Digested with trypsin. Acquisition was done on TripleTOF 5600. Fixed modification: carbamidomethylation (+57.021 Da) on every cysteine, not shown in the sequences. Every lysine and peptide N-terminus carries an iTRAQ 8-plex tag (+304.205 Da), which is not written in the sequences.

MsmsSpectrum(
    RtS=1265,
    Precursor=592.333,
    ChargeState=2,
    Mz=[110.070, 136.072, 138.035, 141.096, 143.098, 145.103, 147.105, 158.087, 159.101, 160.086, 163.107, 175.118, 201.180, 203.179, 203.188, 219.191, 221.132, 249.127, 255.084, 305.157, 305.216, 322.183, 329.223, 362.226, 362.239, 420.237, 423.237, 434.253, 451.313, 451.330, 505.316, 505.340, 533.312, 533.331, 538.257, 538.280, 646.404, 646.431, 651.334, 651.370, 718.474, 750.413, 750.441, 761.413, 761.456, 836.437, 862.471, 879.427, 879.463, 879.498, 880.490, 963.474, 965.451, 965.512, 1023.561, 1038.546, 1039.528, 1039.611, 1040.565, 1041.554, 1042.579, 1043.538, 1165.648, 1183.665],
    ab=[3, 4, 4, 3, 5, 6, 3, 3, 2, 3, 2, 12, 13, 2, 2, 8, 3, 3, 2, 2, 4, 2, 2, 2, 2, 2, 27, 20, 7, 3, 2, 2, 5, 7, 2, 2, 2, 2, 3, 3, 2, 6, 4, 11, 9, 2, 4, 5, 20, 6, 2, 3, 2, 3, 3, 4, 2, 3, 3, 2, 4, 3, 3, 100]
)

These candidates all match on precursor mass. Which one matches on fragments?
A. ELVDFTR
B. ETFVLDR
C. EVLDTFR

C, peptide EVLDTFR. The counts of b and y ions that match are 6 for A, 3 for B and 10 for C.

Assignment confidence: secure
Interpreted peaks: y3 at 423.237, b1 at 434.253, y1 at 175.118, b2 at 533.331, y6 at 750.413, b5 at 862.471, y5 at 651.334, b3 at 646.404, a2 at 505.316, y2-NH3 at 305.157, y4 at 538.257, y2 at 322.183